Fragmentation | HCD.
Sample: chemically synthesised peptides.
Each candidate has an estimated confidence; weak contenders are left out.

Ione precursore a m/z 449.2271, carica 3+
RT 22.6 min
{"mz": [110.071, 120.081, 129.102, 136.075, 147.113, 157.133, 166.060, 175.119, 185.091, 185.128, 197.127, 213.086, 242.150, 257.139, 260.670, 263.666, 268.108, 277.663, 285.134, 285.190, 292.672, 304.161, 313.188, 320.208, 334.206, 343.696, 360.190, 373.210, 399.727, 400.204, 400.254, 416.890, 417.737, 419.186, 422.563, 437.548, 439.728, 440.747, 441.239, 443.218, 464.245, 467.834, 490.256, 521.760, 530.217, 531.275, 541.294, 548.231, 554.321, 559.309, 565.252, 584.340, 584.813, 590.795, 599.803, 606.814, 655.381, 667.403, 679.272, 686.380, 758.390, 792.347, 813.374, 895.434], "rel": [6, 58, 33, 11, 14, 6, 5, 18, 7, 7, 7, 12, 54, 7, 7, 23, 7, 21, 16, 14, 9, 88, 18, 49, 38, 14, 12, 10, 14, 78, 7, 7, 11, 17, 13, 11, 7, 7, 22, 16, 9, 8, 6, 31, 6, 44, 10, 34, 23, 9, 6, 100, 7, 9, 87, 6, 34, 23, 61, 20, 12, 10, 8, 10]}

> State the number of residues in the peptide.
10 residues in total.

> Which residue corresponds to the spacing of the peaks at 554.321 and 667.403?
Difference 113.082, in line with leucine or isoleucine (L/I) (residue mass 113.084).

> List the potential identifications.
FHRIIMEDER
Confidence in the match: firm

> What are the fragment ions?
304.161,y2+
599.803,y9++
400.204,y9+++
679.272,y5+
120.081,Imm-F
531.275,y8++
334.206,b5++
548.231,y4+
521.760,b8++
667.403,b5+
554.321,b4+
441.239,b3+
277.663,b4++
175.119,y1+
419.186,y3+
285.134,b2+
443.218,prec-H2O+++
399.727,b6++
792.347,y6+
590.795,y9-H2O++
464.245,b7++
257.139,a2+
110.071,Imm-H
530.217,y4-H2O+